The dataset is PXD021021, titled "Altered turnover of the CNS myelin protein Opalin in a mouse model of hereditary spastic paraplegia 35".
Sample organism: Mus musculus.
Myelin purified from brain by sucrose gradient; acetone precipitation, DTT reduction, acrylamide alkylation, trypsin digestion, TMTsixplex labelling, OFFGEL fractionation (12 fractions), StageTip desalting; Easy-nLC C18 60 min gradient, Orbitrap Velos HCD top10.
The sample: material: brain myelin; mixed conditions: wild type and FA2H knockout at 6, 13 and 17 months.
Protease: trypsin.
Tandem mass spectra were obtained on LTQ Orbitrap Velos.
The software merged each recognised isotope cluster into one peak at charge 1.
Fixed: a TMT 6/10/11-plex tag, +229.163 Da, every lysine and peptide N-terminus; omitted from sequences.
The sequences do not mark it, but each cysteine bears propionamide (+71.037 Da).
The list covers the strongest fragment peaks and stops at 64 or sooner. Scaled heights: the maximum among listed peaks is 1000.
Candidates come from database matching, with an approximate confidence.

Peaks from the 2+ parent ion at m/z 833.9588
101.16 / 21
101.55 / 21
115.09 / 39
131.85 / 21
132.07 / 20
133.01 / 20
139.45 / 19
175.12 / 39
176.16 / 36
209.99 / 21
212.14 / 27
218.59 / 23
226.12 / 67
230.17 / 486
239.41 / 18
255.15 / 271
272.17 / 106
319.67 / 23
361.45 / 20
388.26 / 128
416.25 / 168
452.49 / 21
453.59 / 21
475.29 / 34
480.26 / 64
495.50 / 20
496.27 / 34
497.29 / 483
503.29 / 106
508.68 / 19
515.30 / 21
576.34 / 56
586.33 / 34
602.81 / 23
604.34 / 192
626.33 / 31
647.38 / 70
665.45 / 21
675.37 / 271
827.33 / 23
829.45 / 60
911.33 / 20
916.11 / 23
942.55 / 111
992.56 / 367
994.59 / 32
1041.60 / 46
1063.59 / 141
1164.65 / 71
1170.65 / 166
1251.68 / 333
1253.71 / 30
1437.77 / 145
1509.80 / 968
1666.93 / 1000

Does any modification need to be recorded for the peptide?
No, none to report.

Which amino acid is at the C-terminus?
R = arginine.

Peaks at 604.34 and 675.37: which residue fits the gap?
That is a gap of 71.03, so it matches alanine (A) (residue mass 71.04).

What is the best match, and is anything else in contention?
WSTAPGLVEPQPR
Assignment confidence: very high
Not ruled out: none close

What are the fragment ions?
- 175.12: y1
- 272.17: y2
- 497.29: y4
- 626.33: y5
- 992.56: y9
- 1063.59: y10
- 1164.65: y11
- 1251.68: y12
- 416.25: b1
- 503.29: b2
- 604.34: b3
- 675.37: b4
- 829.45: b6
- 942.55: b7
- 1041.60: b8
- 1170.65: b9
- 255.15: y2-17
- 480.26: y4-17
- 586.33: b3-18
- 388.26: a1
- 475.29: a2
- 576.34: a3
- 647.38: a4
- 1666.93: precursor
- 226.12: internal PQ
- 230.17: whole tag

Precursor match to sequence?
Theory gives m/z 833.9593; the error is then -0.7 ppm.